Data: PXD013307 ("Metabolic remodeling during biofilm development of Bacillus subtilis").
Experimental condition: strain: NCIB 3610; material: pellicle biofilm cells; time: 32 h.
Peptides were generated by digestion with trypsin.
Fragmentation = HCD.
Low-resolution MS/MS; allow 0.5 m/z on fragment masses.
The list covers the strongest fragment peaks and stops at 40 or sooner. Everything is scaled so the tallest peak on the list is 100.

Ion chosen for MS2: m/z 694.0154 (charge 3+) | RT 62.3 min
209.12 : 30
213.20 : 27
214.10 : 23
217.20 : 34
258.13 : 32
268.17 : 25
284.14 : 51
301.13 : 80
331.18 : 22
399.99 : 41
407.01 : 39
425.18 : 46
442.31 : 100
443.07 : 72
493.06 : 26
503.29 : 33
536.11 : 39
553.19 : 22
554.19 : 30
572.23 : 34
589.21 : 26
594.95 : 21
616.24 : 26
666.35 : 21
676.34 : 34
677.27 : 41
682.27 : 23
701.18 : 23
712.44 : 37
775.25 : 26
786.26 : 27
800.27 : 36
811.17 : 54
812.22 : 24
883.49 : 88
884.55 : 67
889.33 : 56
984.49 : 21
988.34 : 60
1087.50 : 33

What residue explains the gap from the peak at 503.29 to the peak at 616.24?
The gap equals 112.95 and corresponds to leucine or isoleucine (L/I), which has a residue mass of 113.08.

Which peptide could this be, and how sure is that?
[Gln->pyro-Glu]-QPDTEQEWVTPGLLGDLAK
Match probability: 99%

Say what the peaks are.
y3+ 331.18
y5+ 503.29
y6+ 616.24
y9+ 883.49
y9++ 442.31
y10+ 984.49
y10++ 493.06
b2+ 209.12
b4+ 425.18
b4++ 213.20
b5+ 554.19
b6+ 682.27
b7+ 811.17
b12++ 676.34
b7+ isotope 812.22